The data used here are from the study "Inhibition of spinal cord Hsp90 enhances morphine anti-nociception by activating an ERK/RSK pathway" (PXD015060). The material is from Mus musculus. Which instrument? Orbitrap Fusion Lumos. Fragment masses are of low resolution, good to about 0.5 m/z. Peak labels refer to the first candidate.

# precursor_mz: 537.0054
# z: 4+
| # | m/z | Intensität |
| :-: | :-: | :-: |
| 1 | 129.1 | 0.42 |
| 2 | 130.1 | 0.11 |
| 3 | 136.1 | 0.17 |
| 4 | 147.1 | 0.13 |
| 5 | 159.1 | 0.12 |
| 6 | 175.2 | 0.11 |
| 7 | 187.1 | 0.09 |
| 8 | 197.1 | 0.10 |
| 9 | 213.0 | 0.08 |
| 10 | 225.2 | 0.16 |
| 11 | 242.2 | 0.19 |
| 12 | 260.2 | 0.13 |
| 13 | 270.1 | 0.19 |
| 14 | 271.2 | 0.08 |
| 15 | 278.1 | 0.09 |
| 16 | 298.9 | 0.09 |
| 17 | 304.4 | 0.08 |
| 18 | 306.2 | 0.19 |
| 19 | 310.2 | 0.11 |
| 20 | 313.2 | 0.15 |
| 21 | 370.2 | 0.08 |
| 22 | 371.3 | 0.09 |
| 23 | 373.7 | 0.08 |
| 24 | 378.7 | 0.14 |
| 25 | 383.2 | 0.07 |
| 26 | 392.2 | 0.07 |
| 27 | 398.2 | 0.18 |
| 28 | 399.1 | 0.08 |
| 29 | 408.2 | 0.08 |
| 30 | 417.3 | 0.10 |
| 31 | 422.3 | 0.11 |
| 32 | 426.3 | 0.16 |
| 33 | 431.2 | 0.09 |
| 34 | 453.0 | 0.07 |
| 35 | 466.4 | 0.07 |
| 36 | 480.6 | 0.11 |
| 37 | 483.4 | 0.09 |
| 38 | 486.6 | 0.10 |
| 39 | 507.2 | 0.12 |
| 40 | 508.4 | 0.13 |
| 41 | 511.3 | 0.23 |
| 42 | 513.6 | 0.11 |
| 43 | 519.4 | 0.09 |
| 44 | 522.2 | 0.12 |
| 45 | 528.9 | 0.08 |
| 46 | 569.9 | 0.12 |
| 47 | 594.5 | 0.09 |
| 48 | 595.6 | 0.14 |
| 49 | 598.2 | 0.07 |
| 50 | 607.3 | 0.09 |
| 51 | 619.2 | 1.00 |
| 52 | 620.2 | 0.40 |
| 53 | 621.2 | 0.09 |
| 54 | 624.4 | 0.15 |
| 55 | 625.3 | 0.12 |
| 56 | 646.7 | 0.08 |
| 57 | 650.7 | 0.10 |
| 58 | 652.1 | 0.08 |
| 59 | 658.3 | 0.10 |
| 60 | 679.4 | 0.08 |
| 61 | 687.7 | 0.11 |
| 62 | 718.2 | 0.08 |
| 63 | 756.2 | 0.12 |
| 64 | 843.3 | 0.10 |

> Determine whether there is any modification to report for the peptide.
Yes, this peptide carries oxidation on M7.

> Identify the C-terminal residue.
Residue: arginine (R).

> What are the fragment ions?
175.2,y1
306.2,y2
522.2,y4
619.2,y5
310.2,y5(2+)
756.2,y6
378.7,y6(2+)
843.3,y7
422.3,y7(2+)
687.7,y12(2+)
242.2,b2
398.2,b4
511.3,b5
624.4,b6
483.4,a5
594.5,b11(2+) or y10(2+)
620.2,y5 13C

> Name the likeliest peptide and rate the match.
1. LKGVIIM[Oxidation]GEDDDSHPSEMR (secure)

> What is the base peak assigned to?
Ion: y5. m/z: 619.2. Corresponds to the last 5 residues (PSEMR), charge 1+.

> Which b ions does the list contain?
b2, b4, b5 and b6.